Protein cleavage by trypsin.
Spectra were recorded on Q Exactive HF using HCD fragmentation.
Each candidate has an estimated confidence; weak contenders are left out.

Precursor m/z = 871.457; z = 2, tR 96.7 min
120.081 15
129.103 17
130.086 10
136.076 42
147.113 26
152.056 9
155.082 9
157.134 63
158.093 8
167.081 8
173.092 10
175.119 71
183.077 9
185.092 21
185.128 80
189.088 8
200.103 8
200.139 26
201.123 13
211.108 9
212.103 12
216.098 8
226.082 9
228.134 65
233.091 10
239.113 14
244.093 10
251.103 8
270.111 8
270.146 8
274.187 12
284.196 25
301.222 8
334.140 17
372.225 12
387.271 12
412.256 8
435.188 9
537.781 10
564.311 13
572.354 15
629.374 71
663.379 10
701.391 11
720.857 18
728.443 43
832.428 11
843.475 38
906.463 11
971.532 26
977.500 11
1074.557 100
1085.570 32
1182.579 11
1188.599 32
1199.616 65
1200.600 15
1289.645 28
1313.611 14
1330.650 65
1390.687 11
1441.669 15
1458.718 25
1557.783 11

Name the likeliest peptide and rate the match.
AIVQMNNQDVGGQLVR (99%)

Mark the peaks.
a2 157.134, y1-NH3 158.093, y1 175.119, b2 185.128, int. VQ-CO 200.139, int. QD-CO 216.098, int. VQ 228.134, int. QD 244.093, y2 274.187, b3 284.196, y3 387.271, b4 412.256, y5 572.354, y6 629.374, y13-H2O²⁺ 720.857, y7 728.443, y8 843.475, y9 971.532, y10 1085.570, y11-NH3 1182.579, y11 1199.616, y12 1330.650, y13 1458.718, y14 1557.783